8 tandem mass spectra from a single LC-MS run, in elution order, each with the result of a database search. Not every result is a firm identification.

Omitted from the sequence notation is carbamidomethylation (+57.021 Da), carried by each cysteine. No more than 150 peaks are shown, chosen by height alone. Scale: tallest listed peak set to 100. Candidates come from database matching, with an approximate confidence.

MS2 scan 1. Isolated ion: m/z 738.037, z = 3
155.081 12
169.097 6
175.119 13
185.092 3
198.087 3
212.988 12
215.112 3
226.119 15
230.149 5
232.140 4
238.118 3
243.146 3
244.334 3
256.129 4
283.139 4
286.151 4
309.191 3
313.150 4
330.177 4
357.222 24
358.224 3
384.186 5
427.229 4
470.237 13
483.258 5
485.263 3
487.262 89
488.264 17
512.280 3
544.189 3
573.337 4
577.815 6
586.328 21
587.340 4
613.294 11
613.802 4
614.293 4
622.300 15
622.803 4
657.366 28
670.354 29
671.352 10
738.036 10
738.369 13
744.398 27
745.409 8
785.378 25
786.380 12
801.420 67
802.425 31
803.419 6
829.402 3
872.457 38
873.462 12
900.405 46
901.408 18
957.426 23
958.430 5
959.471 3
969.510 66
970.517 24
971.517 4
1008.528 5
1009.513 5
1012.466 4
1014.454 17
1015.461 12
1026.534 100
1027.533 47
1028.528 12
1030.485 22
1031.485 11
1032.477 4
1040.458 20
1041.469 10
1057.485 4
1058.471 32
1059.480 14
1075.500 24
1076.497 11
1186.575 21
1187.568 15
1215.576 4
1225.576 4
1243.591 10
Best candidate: IVRP(+15.99)SDDDGSKGPAGSAVPSAGR
Match confidence: 65%
Observed mass: 2211.089 Da
Fragment ions: 155.081 (internal-GP); 169.097 (internal-PA); 175.119 (y1); 185.092 (internal-PS); 215.112 (y2-NH3); 226.119 (internal-GPA); 232.140 (y2); 238.118 (internal-PSA-H2O); 256.129 (internal-PSA); 283.139 (internal-GPAG); 286.151 (y3-NH3); 313.150 (internal-PAGS); 330.177 (internal-GSKG); 384.186 (internal-PAGSA); 470.237 (y5-NH3); 483.258 (internal-PAGSAV); 485.263 (y11²⁺); 487.262 (y5); 488.264 (y5 isotope); 577.815 (y13²⁺); 586.328 (y6); 613.294 (b12-H2O²⁺); 613.802 (b12-H2O²⁺ isotope); 622.300 (b12²⁺); 622.803 (b12²⁺ isotope); 657.366 (y7); 738.036 (precursor³⁺); 738.369 (precursor³⁺ isotope); 744.398 (y8); 801.420 (y9); 802.425 (y9 isotope); 872.457 (y10); 873.462 (y10 isotope); 969.510 (y11); 970.517 (y11 isotope); 971.517 (y11 2nd isotope); 1008.528 (y12-H2O); 1009.513 (y12-NH3); 1026.534 (y12); 1027.533 (y12 isotope); 1028.528 (y12 2nd isotope); 1030.485 (a10); 1031.485 (a10 isotope); 1040.458 (b10-H2O); 1041.469 (b10-H2O isotope); 1058.471 (b10); 1059.480 (b10 isotope); 1186.575 (b11); 1187.568 (b11 isotope); 1225.576 (b12-H2O); 1243.591 (b12)

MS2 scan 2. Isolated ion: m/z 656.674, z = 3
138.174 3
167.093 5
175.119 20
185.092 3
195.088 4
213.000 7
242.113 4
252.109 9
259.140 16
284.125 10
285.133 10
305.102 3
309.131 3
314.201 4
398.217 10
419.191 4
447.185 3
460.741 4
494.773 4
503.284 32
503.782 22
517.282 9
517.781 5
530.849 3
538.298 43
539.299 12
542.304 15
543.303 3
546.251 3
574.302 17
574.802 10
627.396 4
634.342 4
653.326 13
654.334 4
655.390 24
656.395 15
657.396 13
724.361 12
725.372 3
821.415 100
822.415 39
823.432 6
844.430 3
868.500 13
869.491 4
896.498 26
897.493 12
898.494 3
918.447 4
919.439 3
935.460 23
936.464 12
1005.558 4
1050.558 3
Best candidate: KRQE(+14.02)VPSGHNPADYVTR
Match confidence: 15%
Alternatives: KR(+14.02)QEVPSGHNPADYVTR - 10%; K(+14.02)RQEVPSGHNPADYVTR - 5%
Too few site-determining ions to place the modification firmly.
Observed mass: 1967.000 Da
Fragment ions under the best match: 167.093 (internal-GH-CO); 175.119 (y1); 185.092 (internal-PS); 195.088 (internal-GH); 242.113 (internal-PSG); 252.109 (internal-HN); 259.140 (y2-NH3); 284.125 (internal-PAD); 309.131 (internal-GHN); 447.185 (internal-PADY); 517.282 (b9²⁺); 517.781 (b9²⁺ isotope); 538.298 (y4); 539.299 (y4 isotope); 574.302 (b10²⁺); 574.802 (b10²⁺ isotope); 653.326 (y5); 654.334 (y5 isotope); 724.361 (y6); 821.415 (y7); 822.415 (y7 isotope); 868.500 (a8); 896.498 (b8); 897.493 (b8 isotope); 898.494 (b8 2nd isotope); 935.460 (y8); 936.464 (y8 isotope)

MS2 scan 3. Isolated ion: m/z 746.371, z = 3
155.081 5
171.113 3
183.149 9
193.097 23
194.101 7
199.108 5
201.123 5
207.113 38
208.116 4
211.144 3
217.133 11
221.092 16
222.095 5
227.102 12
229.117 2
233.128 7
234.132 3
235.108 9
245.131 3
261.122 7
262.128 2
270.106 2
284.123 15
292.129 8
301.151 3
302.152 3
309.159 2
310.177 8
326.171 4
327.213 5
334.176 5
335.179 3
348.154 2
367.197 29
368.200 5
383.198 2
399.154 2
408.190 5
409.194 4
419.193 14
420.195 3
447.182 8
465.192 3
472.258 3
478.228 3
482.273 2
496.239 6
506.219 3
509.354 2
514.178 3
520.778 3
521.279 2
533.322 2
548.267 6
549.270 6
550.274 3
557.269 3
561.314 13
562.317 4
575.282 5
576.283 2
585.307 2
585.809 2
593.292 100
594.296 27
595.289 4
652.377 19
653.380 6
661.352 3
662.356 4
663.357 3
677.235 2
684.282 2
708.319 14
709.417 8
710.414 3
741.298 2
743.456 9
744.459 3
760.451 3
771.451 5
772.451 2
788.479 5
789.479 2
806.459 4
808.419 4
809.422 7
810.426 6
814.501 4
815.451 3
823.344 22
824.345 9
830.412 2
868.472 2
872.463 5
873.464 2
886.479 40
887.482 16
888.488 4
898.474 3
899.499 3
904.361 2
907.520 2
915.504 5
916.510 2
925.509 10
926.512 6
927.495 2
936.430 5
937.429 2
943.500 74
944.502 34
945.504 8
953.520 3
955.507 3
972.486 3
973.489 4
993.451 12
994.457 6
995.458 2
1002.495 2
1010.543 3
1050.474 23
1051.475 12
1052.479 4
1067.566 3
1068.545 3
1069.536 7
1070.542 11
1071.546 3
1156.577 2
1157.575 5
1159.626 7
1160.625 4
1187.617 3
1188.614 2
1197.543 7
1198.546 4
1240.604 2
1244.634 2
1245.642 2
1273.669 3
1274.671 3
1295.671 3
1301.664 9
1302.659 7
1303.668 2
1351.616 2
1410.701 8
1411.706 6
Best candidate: unidentified
Observed mass: 2236.091 Da

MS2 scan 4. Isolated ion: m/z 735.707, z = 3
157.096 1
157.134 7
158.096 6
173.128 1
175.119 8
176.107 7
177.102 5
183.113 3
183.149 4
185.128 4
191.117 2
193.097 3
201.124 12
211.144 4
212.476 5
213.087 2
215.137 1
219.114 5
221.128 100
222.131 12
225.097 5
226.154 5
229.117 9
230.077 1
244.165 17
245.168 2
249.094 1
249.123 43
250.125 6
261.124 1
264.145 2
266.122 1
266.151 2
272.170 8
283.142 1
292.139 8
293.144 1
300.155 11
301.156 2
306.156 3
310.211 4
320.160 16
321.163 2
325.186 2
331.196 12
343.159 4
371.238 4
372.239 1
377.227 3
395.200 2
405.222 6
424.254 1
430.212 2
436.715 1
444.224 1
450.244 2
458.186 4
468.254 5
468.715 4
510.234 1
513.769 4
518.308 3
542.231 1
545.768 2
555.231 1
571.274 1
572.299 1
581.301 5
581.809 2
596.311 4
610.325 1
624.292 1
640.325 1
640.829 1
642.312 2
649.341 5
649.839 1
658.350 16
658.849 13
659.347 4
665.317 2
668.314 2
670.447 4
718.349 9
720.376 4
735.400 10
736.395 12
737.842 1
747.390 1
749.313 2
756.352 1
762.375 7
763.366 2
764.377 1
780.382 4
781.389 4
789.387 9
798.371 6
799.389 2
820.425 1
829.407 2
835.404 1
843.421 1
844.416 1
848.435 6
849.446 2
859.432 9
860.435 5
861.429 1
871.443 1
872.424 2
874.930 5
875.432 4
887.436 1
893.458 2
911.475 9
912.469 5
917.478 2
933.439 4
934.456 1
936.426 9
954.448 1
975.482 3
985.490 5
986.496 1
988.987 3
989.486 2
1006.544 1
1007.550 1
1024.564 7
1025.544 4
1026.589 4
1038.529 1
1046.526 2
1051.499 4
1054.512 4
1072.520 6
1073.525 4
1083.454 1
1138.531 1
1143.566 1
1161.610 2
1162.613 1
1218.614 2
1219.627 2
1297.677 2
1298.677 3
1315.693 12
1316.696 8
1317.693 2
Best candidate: TFALDLNDPGHILW(+15.99)QHSPK
Match confidence: 75%
Observed mass: 2204.099 Da
Fragment ions: 157.096 (y3-H2O²⁺); 157.134 (internal-AL-CO); 185.128 (internal-AL); 191.117 (internal-FA-CO); 201.124 (internal-LD-CO); 213.087 (internal-DP); 219.114 (internal-FA); 221.128 (a2); 222.131 (a2 isotope); 225.097 (internal-HS); 226.154 (y2-H2O); 229.117 (internal-LD); 230.077 (internal-ND); 244.165 (y2); 245.168 (y2 isotope); 249.123 (b2); 250.125 (b2 isotope); 266.122 (internal-QH); 292.139 (internal-PGH); 293.144 (internal-PGH isotope); 300.155 (internal-ALD); 301.156 (internal-ALD isotope); 320.160 (b3); 321.163 (b3 isotope); 331.196 (y3); 343.159 (internal-DLN); 405.222 (internal-PGHI); 444.224 (internal-LW(+15.99)Q); 450.244 (y4-H2O); 458.186 (internal-DLND); 468.254 (y4); 518.308 (internal-PGHIL); 555.231 (internal-W(+15.99)QHS); 572.299 (y9-H2O²⁺); 581.301 (y9²⁺); 596.311 (y5); 649.341 (y11-H2O²⁺); 649.839 (y11-H2O²⁺ isotope); 658.350 (y11²⁺); 658.849 (y11²⁺ isotope); 659.347 (y11²⁺ 2nd isotope); 720.376 (internal-PGHILW(+15.99)); 780.382 (y6-H2O); 798.371 (y6); 820.425 (y14-H2O²⁺); 829.407 (y14²⁺); 872.424 (b8-H2O); 893.458 (y7-H2O); 911.475 (y7); 934.456 (y16-H2O²⁺); 1006.544 (y8-H2O); 1007.550 (y8-NH3); 1024.564 (y8); 1161.610 (y9); 1162.613 (y9 isotope); 1218.614 (y10); 1219.627 (y10 isotope); 1297.677 (y11-H2O); 1298.677 (y11-NH3); 1315.693 (y11); 1316.696 (y11 isotope); 1317.693 (y11 2nd isotope)

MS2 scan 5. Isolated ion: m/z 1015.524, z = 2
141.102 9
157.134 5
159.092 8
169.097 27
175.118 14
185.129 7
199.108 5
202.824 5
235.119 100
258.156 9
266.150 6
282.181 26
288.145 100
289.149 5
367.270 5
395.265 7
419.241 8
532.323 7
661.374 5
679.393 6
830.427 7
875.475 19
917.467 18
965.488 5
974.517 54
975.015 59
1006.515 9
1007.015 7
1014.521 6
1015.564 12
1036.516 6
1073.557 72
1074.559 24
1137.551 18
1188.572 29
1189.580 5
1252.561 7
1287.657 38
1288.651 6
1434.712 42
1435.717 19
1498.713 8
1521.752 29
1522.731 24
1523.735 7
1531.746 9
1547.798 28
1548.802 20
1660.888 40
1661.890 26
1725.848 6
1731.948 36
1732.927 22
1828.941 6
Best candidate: no confident match
Observed mass: 2029.033 Da

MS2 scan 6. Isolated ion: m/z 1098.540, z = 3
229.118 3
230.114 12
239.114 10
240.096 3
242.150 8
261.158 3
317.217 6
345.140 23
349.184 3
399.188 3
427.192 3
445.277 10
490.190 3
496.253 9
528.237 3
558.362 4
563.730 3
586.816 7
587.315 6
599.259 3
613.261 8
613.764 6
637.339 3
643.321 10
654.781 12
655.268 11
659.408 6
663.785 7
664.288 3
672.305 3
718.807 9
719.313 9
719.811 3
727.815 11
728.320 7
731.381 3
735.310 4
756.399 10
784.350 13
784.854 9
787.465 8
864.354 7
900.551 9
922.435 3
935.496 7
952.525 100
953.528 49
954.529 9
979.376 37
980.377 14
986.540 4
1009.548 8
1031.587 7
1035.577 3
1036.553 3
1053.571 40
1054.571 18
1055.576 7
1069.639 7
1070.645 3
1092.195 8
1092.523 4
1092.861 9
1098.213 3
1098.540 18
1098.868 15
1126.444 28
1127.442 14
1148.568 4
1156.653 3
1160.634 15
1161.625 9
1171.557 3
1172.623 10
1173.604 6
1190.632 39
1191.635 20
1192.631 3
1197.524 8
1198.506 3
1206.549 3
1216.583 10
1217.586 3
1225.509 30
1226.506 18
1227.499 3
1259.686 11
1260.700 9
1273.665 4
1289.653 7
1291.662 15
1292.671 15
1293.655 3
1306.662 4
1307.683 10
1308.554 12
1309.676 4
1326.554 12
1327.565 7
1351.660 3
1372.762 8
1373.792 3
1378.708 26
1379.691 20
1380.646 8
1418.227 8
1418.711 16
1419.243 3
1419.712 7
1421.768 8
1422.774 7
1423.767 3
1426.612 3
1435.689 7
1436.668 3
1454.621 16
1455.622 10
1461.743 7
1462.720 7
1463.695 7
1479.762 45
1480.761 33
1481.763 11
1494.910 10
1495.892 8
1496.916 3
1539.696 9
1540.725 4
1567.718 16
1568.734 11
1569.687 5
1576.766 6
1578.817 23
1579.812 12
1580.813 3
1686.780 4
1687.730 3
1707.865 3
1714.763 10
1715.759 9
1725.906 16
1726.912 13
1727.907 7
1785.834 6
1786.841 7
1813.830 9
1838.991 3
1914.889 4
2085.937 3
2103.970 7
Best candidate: SGMSTRDEDFVTQLFVTSTHTPVLFFSSR selected as M+1
Match confidence: 99%
Chemical formula: C146H222N38O47S
Matched intensity: 72%
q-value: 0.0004
Observed mass: 3292.598 Da (M+1 peak)
Fragment ions: 230.114 (internal-TQ); 239.114 (internal-TH); 242.150 (internal-QL); 261.158 (internal-LF); 349.184 (y3); 427.192 (internal-TSTH); 490.190 (b9²⁺); 496.253 (y4); 563.730 (b10²⁺); 586.816 (y10-H2O²⁺); 587.315 (y10-H2O²⁺ isotope); 613.261 (b11²⁺); 613.764 (b11²⁺ isotope); 637.339 (y11-H2O²⁺); 643.321 (y5); 654.781 (b12-H2O²⁺); 655.268 (b12-NH3²⁺); 663.785 (b12²⁺); 664.288 (b12²⁺ isotope); 718.807 (b13-H2O²⁺); 719.313 (b13-NH3²⁺); 719.811 (b13-NH3²⁺ isotope); 727.815 (b13²⁺); 728.320 (b13²⁺ isotope); 731.381 (y13-H2O²⁺); 735.310 (b7); 756.399 (y6); 784.350 (b14²⁺); 784.854 (b14²⁺ isotope); 864.354 (b8); 935.496 (y8-NH3); 952.525 (y8); 953.528 (y8 isotope); 954.529 (y8 2nd isotope); 979.376 (b9); 980.377 (b9 isotope); 1035.577 (y9-H2O); 1036.553 (y9-NH3); 1053.571 (y9); 1054.571 (y9 isotope); 1055.576 (y9 2nd isotope); 1092.195 (precursor-H2O³⁺); 1092.523 (precursor-H2O³⁺ isotope); 1092.861 (precursor-H2O³⁺ 2nd isotope); 1126.444 (b10); 1127.442 (b10 isotope); 1172.623 (y10-H2O); 1173.604 (y10-NH3); 1190.632 (y10); 1191.635 (y10 isotope); 1192.631 (y10 2nd isotope); 1197.524 (a11); 1225.509 (b11); 1226.506 (b11 isotope); 1227.499 (b11 2nd isotope); 1273.665 (y11-H2O); 1291.662 (y11); 1292.671 (y11 isotope); 1308.554 (b12-H2O); 1326.554 (b12); 1327.565 (b12 isotope); 1378.708 (y12); 1454.621 (b13); 1455.622 (b13 isotope); 1461.743 (y13-H2O); 1462.720 (y13-NH3); 1463.695 (b26-H2O²⁺); 1479.762 (y13); 1480.761 (y13 isotope); 1481.763 (y13 2nd isotope); 1567.718 (b14); 1568.734 (b14 isotope); 1578.817 (y14); 1579.812 (y14 isotope); 1580.813 (y14 2nd isotope); 1686.780 (a15); 1707.865 (y15-H2O); 1714.763 (b15); 1715.759 (b15 isotope); 1725.906 (y15); 1726.912 (y15 isotope); 1727.907 (y15 2nd isotope); 1813.830 (b16); 1838.991 (y16); 1914.889 (b17); 2085.937 (b19-NH3)

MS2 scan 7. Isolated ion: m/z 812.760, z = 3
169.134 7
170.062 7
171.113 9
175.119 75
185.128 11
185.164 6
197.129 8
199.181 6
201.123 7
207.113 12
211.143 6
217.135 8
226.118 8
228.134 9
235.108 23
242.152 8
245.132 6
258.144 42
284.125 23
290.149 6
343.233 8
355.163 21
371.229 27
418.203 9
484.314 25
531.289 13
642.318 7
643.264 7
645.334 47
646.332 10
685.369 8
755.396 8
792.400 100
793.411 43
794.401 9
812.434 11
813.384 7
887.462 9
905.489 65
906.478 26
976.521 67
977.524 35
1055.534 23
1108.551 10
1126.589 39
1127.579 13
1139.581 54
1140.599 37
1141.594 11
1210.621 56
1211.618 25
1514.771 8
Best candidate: TGVLISNSPGEAVAYAIFNLQDR selected as M+1
Match confidence: 99%
Chemical formula: C108H171N29O35
Matched intensity: 78%
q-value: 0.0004
Source protein: Large ribosomal subunit assembly factor BipA (bipA, A0A1I7NT25)
Observed mass: 2435.258 Da (M+1 peak)
Fragment ions: 171.113 (internal-AV); 175.119 (y1); 185.128 (internal-AI); 201.123 (internal-IS); 207.113 (internal-AY-CO); 228.134 (internal-NL); 235.108 (internal-AY); 242.152 (internal-LQ); 258.144 (b3); 284.125 (internal-PGE); 290.149 (y2); 343.233 (a4); 355.163 (internal-PGEA); 371.229 (b4); 418.203 (y3); 484.314 (b5); 531.289 (y4); 645.334 (y5); 646.332 (y5 isotope); 755.396 (y13²⁺); 792.400 (y6); 887.462 (y7-H2O); 905.489 (y7); 976.521 (y8); 977.524 (y8 isotope); 1055.534 (b11); 1108.551 (b12-H2O); 1126.589 (b12); 1139.581 (y9); 1210.621 (y10); 1211.618 (y10 isotope)

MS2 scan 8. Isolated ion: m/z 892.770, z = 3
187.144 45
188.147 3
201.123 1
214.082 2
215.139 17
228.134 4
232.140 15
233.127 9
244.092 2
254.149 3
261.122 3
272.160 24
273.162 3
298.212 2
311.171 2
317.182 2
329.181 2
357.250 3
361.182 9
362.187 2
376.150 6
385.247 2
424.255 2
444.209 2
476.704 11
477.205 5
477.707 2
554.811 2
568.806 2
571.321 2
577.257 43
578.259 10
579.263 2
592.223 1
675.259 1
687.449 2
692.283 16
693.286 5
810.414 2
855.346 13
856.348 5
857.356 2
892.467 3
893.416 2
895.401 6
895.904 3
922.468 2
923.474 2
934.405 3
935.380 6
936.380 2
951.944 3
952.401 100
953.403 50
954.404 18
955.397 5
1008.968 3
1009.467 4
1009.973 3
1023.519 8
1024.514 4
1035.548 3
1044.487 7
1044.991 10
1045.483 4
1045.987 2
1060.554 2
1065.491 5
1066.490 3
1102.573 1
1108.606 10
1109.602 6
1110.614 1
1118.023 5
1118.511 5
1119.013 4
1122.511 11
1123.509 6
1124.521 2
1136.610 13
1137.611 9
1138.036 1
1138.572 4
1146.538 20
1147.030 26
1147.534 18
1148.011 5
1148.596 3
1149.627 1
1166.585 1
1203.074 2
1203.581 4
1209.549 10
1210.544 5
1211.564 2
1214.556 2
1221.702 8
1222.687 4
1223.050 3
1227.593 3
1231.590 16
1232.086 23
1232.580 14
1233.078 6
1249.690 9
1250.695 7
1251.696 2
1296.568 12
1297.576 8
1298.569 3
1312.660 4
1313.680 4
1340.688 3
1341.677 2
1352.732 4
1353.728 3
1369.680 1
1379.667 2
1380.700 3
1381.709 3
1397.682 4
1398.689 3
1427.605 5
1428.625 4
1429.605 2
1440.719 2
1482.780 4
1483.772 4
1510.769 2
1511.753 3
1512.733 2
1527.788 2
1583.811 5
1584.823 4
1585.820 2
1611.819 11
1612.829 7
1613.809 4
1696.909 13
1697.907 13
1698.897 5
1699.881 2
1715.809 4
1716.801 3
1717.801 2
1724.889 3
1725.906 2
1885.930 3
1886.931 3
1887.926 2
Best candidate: unidentified
Observed mass: 2675.288 Da

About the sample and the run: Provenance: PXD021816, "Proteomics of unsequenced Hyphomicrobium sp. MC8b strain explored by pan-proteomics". The origin of the sample is Hyphomicrobium sp. MC8b. Conditions of this sample: strain: MC8b; material: cells; medium: mineral minimal medium; time: exponential phase; genome: PRJEB40967. Proteins were cut into peptides with trypsin. The instrument was Q Exactive HF.